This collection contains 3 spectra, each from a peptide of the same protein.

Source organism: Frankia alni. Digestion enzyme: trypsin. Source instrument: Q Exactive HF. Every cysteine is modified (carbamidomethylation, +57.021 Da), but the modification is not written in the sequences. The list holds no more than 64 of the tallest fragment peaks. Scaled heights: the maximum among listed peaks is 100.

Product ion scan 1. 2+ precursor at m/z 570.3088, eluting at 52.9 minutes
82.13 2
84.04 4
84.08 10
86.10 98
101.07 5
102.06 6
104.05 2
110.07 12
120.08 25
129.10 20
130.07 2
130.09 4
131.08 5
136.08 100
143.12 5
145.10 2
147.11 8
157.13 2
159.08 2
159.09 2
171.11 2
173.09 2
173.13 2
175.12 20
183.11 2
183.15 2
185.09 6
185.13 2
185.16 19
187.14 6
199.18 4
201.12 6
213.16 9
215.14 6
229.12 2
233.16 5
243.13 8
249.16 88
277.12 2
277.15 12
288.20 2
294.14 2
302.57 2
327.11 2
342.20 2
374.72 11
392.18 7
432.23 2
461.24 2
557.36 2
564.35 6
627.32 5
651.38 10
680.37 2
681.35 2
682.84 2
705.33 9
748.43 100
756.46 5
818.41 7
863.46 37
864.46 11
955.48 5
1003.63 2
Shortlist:
- YIDPSYLIR - confident, 99%
Fragment assignments: 86.10 = immonium L/I | 136.08 = immonium Y | 175.12 = y(1) | 185.09 = int. PS | 201.12 = int. ID-CO | 229.12 = int. ID | 249.16 = a(2) | 277.15 = b(2) | 288.20 = y(2) | 374.72 = y(6)++ | 392.18 = b(3) | 432.23 = y(7)++ | 461.24 = int. PSYL | 564.35 = y(4) | 651.38 = y(5) | 748.43 = y(6) | 863.46 = y(7)

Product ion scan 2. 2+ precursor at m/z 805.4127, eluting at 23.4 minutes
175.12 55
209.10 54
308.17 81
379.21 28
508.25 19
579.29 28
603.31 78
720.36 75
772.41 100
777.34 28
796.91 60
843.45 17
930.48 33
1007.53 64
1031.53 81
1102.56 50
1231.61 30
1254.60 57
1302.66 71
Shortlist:
- VAHAEATSAPGGMGVVR - confident, 99%
Fragment assignments: 175.12 = y(1) | 209.10 = int. AH | 308.17 = b(3) | 379.21 = b(4) | 508.25 = b(5) | 579.29 = b(6) | 720.36 = y(15)++ | 772.41 = y(8) | 843.45 = y(9) | 930.48 = y(10) | 1031.53 = y(11) | 1231.61 = y(13) | 1302.66 = y(14)

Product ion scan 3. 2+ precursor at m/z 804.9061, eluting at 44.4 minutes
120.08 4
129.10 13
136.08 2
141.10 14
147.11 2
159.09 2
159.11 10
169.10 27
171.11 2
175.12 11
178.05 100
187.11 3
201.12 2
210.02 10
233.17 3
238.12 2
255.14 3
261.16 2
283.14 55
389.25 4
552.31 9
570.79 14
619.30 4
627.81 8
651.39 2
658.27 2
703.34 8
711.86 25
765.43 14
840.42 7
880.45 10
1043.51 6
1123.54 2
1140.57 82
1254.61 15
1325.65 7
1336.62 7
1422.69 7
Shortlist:
- SVPANPYDNVYTIR - confident, 99%
Fragment assignments: 136.08 = immonium Y | 159.11 = a(2) | 169.10 = b(2)-H2O | 175.12 = y(1) | 187.11 = b(2) | 283.14 = int. PAN | 389.25 = y(3) | 552.31 = y(4) | 570.79 = y(9)++ | 619.30 = y(10)-NH3++ | 627.81 = y(10)++ | 651.39 = y(5) | 703.34 = y(12)-NH3++ | 711.86 = y(12)++ | 765.43 = y(6) | 880.45 = y(7) | 1043.51 = y(8) | 1123.54 = y(9)-NH3 | 1140.57 = y(9) | 1254.61 = y(10) | 1325.65 = y(11) | 1422.69 = y(12)

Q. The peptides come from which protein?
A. ATP-dependent 6-phosphofructokinase (pfkA, Q0RHK8).

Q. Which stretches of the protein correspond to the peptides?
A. VAHAEATSAPGGMGVVR (211-227), YIDPSYLIR (333-341), SVPANPYDNVYTIR (342-355).

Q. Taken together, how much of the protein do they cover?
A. The coverage comes to 40 of 416 residues, or 10%.